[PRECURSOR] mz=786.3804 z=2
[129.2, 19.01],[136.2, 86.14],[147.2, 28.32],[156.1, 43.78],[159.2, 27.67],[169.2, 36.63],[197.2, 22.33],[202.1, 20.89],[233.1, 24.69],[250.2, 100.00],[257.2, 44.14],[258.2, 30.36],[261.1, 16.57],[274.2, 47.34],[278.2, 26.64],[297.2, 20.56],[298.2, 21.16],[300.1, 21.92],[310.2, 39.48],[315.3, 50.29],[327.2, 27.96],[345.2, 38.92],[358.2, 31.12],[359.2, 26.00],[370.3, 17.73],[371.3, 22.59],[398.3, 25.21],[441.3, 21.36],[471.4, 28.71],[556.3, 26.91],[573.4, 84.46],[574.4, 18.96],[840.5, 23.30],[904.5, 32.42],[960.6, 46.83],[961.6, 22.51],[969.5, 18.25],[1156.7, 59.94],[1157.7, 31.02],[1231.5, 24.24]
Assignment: SADAAPVGGTTAPAEEK
How sure: 90%
Chemical formula: C65H106N18O27
Explained intensity: 37%
Bond coverage: 7 of 16
From protein: Large ribosomal subunit protein P2 (725884, A0A7M7G7A1)
Organism: Apis mellifera
Observed mass: 1570.746 Da
Residues the ladder does not order: S1-A2, P6-V7, G8-A12, P13-E16
Fragment annotation:
m/z 129.2: y1-H2O
m/z 147.2: y1
m/z 159.2: b2
m/z 274.2: b3
m/z 327.2: b4-H2O
m/z 345.2: b4
m/z 398.3: b5-H2O
m/z 556.3: y5-NH3
m/z 573.4: y5
m/z 574.4: y5 isotope
m/z 960.6: y10
m/z 961.6: y10 isotope
m/z 1156.7: y12
m/z 1157.7: y12 isotope

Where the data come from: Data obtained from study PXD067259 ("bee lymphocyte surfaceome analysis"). The sample originates from Apis mellifera. Conditions of this sample: material: hemocytes; extract: cell-surface tryptic shaving peptides. Digestion protease: trypsin. Fragmentation by HCD; spectra measured on Orbitrap Exploris 240. Fragment tolerance: 0.5 m/z.